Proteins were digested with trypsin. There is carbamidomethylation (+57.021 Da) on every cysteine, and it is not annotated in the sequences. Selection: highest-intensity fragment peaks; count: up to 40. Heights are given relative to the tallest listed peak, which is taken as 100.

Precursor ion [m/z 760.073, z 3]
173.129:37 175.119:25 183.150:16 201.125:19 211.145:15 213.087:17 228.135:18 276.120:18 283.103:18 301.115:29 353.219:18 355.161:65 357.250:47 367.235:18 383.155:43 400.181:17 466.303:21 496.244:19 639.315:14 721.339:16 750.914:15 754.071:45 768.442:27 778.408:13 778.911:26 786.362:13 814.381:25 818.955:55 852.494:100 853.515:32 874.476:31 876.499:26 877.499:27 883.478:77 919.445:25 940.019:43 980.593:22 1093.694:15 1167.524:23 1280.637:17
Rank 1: QGDVIETGAQADIKPGNNLPLK [0.90]
Intensity explained: 54%; Neutral mass: 2277.197 Da; Order taken from the database: Q1-D3, T7-I13, P15-L19, P20-K22
Assigned peaks: 183.150 is int LP-CO | 211.145 is int LP | 228.135 is int NL | 283.103 is b3-H2O | 301.115 is b3 | 357.250 is y3 | 383.155 is b4-NH3 | 400.181 is b4 | 496.244 is b5-NH3 | 754.071 is p-H2O+++ | 818.955 is y16++ | 852.494 is y8 | 874.476 is y17-H2O++ | 883.478 is y17++ | 940.019 is y18++ | 980.593 is y9 | 1167.524 is b12-H2O